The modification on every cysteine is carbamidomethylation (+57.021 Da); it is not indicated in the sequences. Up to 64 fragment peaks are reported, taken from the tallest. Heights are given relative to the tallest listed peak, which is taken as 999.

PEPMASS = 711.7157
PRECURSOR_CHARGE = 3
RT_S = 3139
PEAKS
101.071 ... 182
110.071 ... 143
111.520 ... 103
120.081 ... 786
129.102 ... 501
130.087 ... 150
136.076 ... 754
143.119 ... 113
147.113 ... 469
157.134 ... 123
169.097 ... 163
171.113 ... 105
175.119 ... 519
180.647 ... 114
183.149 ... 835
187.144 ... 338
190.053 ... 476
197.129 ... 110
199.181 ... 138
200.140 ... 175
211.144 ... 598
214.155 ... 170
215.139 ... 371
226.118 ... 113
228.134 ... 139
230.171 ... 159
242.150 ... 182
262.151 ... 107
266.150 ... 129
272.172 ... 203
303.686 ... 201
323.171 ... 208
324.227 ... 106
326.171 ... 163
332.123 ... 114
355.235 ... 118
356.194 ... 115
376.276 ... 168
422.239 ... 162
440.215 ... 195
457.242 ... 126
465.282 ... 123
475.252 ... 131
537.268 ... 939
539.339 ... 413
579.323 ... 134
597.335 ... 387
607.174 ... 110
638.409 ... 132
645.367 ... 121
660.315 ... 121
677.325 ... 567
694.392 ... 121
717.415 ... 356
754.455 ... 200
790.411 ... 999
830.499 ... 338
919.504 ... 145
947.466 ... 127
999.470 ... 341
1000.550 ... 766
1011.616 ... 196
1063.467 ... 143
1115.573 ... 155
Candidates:
- QLLQNPPAGVDPIIW[Oxidation]EQAK 90%
PTMs: oxidation on W15; Explained intensity: 46%; Bond coverage: 11 of 18; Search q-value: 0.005; Precursor neutral mass: 2132.125 Da; Order not fixed by the main ion series: Q1-L2, Q4-N5, P7-G9, P12-I13, E16-A18
Matched peaks: a1 (101.071) | y1-H2O (129.102) | y1-NH3 (130.087) | y1 (147.113) | y2-H2O (200.140) | a2 (214.155) | int PAG (226.118) | int AGV (228.134) | b2 (242.150) | int PPA (266.150) | int PPAG (323.171) | int PII (324.227) | int DPI (326.171) | b3 (355.235) | int LQN (356.194) | int PPAGV (422.239) | int PAGVD (440.215) | y4-H2O (457.242) | b4-H2O (465.282) | y4 (475.252) | int PPAGVD (537.268) | b5-H2O (579.323) | b5 (597.335) | y5 (677.325) | b6 (694.392) | y6 (790.411) | b9 (919.504) | y8 (1000.550) | y9 (1115.573)

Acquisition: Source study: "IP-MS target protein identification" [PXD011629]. Experimental condition: material: SDS-PAGE gel band of immunoprecipitate; treatment: immunoprecipitation with monoclonal antibody; extract: antibody pull-down, in-gel digest. Protein digestion was performed with trypsin. MS/MS fragmentation: HCD.